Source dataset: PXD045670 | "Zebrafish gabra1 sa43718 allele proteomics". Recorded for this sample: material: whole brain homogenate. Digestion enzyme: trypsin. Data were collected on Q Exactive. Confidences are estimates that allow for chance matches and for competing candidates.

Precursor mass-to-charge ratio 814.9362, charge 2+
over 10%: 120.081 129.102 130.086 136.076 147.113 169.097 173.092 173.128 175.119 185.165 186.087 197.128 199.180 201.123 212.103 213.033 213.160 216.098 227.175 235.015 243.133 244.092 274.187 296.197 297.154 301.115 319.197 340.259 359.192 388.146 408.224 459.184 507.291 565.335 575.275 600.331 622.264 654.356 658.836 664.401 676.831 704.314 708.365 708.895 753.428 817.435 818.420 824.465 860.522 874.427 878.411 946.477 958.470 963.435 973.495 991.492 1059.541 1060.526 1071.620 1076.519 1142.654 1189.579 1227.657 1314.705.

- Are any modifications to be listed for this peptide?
  The answer is no.

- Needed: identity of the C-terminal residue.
  Lysine (K)

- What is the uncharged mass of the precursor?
  Neutral mass: 1627.858 Da; formula: (m/z − 1.00728) × 2.

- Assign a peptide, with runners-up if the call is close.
  1. VSQGDAPNPVVFVATK | very high

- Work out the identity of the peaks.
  {"y10": 1071.620, "y8": 860.522, "y5": 565.335, "y1-H2O": 129.102, "y1": 147.113, "immonium F": 120.081, "y13": 1314.705, "y11": 1142.654, "y3": 319.197, "b2-H2O": 169.097, "int(PVV)": 296.197, "y6": 664.401, "y1-NH3": 130.086, "int(GDA)": 244.092, "int(QGD)": 301.115, "int(PNPVVF)": 654.356, "int(PNPVV)": 507.291, "int(PNPV)": 408.224, "b3-H2O": 297.154, "int(SQGD)": 388.146}

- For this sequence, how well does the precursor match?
  Theory gives m/z 814.9358; the error is then +0.5 ppm.

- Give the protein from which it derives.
  Metastasis-associated 1 family, member 2 (mta2, F1QLG2), residues 595 to 610.